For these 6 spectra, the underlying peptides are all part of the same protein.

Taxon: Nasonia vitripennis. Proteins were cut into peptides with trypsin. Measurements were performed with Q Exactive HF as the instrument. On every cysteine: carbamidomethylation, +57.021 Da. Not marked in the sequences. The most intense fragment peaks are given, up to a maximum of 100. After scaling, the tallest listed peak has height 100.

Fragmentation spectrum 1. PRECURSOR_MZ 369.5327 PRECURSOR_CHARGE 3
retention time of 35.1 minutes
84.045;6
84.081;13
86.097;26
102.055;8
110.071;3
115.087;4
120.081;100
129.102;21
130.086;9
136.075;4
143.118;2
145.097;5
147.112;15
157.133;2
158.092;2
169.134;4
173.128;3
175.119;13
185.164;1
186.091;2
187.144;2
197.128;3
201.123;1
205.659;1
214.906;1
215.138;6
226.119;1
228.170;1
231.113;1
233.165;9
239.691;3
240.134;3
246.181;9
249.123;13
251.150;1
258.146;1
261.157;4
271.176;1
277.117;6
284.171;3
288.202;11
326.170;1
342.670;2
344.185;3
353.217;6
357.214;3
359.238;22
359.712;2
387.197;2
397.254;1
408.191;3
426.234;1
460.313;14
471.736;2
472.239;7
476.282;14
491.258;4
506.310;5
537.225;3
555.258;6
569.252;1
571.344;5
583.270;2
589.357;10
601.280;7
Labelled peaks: 175.119: y1; 288.202: y2; 359.238: y3; 506.310: y4; 258.146: b2; 357.214: b3; 472.239: b4; 601.280: b5; 158.092: y1-NH3; 271.176: y2-NH3; 240.134: b2-H2O; 583.270: b5-H2O; 249.123: internal EF-CO; 277.117: internal EF; 84.045: imm E-H2O; 84.081: imm K-NH3; 86.097: imm L/I; 102.055: imm E; 120.081: imm F
Proposed peptides: {"KEVDEFALR": 0.99}

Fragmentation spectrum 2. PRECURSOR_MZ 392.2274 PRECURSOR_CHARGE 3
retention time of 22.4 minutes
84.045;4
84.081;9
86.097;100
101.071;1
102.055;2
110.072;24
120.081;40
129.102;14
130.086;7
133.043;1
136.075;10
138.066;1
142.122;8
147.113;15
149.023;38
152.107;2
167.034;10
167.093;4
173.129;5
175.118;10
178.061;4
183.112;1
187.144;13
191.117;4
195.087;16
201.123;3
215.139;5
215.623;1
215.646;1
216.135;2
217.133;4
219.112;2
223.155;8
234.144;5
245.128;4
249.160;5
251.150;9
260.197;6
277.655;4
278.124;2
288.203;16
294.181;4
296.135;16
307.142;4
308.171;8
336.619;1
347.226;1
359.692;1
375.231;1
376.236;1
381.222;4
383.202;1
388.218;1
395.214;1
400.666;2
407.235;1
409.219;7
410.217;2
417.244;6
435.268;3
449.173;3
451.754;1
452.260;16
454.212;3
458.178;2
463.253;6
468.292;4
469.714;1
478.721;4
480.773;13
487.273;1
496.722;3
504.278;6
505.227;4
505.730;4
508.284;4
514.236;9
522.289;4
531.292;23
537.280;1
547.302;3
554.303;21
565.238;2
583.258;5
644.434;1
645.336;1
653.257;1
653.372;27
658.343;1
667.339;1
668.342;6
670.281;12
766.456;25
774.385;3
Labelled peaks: 175.118: y1; 288.203: y2; 417.244: y3; 554.303: y4; 277.655: y4++; 653.372: y5; 766.456: y6; 452.260: y7++; 480.773: y8++; 531.292: y9++; 215.139: b2; 409.219: b4; 537.280: y4-NH3; 522.289: y9-H2O++; 187.144: a2; 381.222: a4; 167.093: internal GH-CO; 195.087: internal GH; 223.155: internal HL-CO; 251.150: internal HL; 278.124: internal TGH-H2O; 296.135: internal TGH; 308.171: internal GHL; 487.273: internal HLVH; 84.045: imm E-H2O; 86.097: imm L/I; 102.055: imm E; 110.072: imm H
Proposed peptides: {"ITGHLVHELR": 0.99}

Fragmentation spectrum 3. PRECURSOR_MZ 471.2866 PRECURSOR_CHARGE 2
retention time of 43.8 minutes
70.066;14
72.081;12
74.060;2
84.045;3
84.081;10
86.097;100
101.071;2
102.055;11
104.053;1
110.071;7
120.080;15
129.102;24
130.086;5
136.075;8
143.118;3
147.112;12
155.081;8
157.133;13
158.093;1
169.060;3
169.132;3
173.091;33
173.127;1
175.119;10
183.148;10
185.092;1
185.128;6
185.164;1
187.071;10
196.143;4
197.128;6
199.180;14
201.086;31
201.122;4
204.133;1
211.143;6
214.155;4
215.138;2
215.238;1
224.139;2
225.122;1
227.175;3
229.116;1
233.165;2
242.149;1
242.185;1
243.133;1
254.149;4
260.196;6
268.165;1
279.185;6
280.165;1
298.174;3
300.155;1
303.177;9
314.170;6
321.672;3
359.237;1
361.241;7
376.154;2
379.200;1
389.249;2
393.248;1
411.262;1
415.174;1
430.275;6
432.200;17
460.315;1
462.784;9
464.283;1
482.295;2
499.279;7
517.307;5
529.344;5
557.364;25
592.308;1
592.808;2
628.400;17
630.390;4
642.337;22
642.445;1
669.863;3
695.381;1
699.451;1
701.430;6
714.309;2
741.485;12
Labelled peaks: 147.112: y1; 260.196: y2; 361.241: y3; 460.315: y4; 557.364: y5; 279.185: y5++; 628.400: y6; 741.485: y7; 201.086: b2; 314.170: b3; 129.102: y1-H2O; 130.086: y1-NH3; 242.185: y2-H2O; 173.091: a2; 157.133: internal IA-CO; 169.132: internal PV-CO; 173.127: internal VT-CO; 185.128: internal IA; 197.128: internal PV; 201.122: internal VT; 215.138: internal TL; 225.122: internal EI-H2O; 243.133: internal EI; 268.165: internal APV; 280.165: internal PVT-H2O; 298.174: internal PVT; 411.262: internal PVTL; 70.066: imm P; 72.081: imm V; 74.060: imm T; 84.045: imm E-H2O; 84.081: imm K-NH3; 86.097: imm L/I; 102.055: imm E
Proposed peptides: {"AEIAPVTLK": 0.99}

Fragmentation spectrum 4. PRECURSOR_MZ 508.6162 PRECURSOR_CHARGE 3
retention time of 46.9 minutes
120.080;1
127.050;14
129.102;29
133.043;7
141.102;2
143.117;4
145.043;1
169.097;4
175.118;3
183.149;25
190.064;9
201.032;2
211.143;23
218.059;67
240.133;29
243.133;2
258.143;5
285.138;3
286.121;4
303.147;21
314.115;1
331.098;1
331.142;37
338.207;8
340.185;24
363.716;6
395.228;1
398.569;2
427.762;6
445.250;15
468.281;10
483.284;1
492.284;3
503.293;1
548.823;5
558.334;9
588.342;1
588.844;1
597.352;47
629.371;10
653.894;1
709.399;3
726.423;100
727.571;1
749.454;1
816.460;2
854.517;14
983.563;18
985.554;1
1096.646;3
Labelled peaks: 175.118: y1; 445.250: y4; 558.334: y5; 629.371: y6; 726.423: y7; 363.716: y7++; 854.517: y8; 427.762: y8++; 983.563: y9; 492.284: y9++; 1096.646: y10; 548.823: y10++; 597.352: y11++; 398.569: y11+++; 653.894: y12++; 218.059: b2; 331.142: b3; 709.399: y7-NH3; 588.342: y11-H2O++; 588.844: y11-NH3++; 133.043: a1; 190.064: a2; 303.147: a3; 141.102: internal PA-CO; 169.097: internal PA; 183.149: internal IP-CO; 211.143: internal IP; 240.133: internal EK-H2O; 243.133: internal LE; 258.143: internal EK; 340.185: internal PLE; 468.281: internal PLEK
Proposed peptides: {"CGIPLEKPALGVNR": 0.99}

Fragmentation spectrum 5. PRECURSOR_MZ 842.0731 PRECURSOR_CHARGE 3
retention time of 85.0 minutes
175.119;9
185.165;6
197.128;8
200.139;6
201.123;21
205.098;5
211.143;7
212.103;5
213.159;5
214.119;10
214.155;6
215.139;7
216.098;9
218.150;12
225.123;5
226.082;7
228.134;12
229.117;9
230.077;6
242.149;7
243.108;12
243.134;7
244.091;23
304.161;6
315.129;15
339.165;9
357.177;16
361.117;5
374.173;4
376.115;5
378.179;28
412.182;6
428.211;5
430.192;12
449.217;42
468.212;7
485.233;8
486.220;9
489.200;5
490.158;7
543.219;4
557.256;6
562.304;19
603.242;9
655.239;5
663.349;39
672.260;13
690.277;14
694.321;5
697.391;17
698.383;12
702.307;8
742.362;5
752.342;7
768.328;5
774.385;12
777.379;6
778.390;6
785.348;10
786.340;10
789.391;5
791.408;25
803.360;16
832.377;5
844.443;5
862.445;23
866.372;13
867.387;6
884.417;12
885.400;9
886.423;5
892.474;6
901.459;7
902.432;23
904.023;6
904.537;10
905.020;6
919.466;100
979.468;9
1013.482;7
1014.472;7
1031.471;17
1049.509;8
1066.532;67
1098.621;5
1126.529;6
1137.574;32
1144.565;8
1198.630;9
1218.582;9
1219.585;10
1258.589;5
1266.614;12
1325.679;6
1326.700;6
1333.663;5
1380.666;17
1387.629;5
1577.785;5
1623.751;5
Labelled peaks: 218.150: y2; 378.179: y3; 449.217: y4; 562.304: y5; 663.349: y6; 791.408: y7; 862.445: y8; 919.466: y9; 1066.532: y10; 1137.574: y11; 1266.614: y12; 1380.666: y13; 201.123: b2; 430.192: b4; 690.277: b6; 803.360: b7; 902.432: b8; 1031.471: b9; 1144.565: b10; 1258.589: b11; 1387.629: b12; 200.139: y2-H2O; 774.385: y7-NH3; 844.443: y8-H2O; 901.459: y9-H2O; 1049.509: y10-NH3; 412.182: b4-H2O; 543.219: b5-H2O; 672.260: b6-H2O; 785.348: b7-H2O; 786.340: b7-NH3; 884.417: b8-H2O; 885.400: b8-NH3; 185.165: internal LV-CO; 197.128: internal TL-H2O; 205.098: internal FG; 213.159: internal LV; 215.139: internal TL; 216.098: internal NE-CO; 225.123: internal EL-H2O; 226.082: internal NE-H2O; 228.134: internal LN; 229.117: internal VE; 230.077: internal ND; 243.134: internal EL; 244.091: internal NE; 315.129: internal NEA; 339.165: internal EIN-H2O; 357.177: internal EIN; 361.117: internal NDM; 374.173: internal MEL; 376.115: internal DME; 428.211: internal INEA; 486.220: internal EINE; 489.200: internal DMEL; 490.158: internal NDME
Proposed peptides: {"SLNDMELVEINEAFGAQTLACAK": 0.99}

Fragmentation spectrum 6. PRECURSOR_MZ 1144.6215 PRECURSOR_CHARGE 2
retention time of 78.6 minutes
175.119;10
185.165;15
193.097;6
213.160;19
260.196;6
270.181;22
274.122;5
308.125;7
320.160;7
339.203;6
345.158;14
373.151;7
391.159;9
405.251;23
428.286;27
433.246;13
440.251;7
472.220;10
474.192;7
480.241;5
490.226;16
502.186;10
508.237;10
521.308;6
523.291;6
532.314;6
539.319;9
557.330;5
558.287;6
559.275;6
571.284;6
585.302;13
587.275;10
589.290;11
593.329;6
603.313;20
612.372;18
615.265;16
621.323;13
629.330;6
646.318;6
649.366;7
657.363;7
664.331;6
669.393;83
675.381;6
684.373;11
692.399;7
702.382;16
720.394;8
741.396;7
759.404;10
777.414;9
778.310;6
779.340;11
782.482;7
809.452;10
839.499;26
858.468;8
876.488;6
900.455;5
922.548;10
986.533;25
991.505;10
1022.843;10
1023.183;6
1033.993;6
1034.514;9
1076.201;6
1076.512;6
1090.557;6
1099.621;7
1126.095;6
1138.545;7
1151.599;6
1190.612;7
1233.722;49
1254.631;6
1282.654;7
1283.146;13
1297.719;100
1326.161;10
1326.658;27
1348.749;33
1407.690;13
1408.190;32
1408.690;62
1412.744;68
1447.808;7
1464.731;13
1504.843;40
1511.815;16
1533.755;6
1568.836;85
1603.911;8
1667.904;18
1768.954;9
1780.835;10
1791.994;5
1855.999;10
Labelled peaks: 260.196: y2; 428.286: y4; 612.372: y6; 669.393: y7; 782.482: y8; 839.499: y9; 986.533: y10; 1099.621: y11; 1297.719: y13; 649.366: y13++; 1412.744: y14; 1511.815: y15; 1568.836: y16; 1667.904: y17; 1768.954: y18; 1855.999: y19; 213.160: b2; 270.181: b3; 433.246: b4; 621.323: b6; 720.394: b7; 777.414: b8; 876.488: b9; 991.505: b10; 1233.722: y13-CH4SO; 1348.749: y14-CH4SO; 1447.808: y15-CH4SO; 1504.843: y16-CH4SO; 1603.911: y17-CH4SO; 1791.994: y19-CH4SO; 603.313: b6-H2O; 702.382: b7-H2O; 759.404: b8-H2O; 858.468: b9-H2O; 185.165: a2; 405.251: a4; 593.329: a6; 692.399: a7; 308.125: internal GYS; 320.160: internal VGY; 629.330: internal PTIM[Oxidation]GI
Proposed peptides: {"LVGYSTVGVDPTIM[Oxidation]GIGPSPAIK": 0.90}

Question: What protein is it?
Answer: Uncharacterized protein (100115937, A0A7M7GG25).

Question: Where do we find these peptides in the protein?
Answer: CGIPLEKPALGVNR (79-92), KEVDEFALR (179-187), AEIAPVTLK (203-211), LVGYSTVGVDPTIMGIGPSPAIK (281-303), SLNDMELVEINEAFGAQTLACAK (312-334), ITGHLVHELR (363-372).

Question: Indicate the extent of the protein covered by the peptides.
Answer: 88 of the 399 residues, or 22%.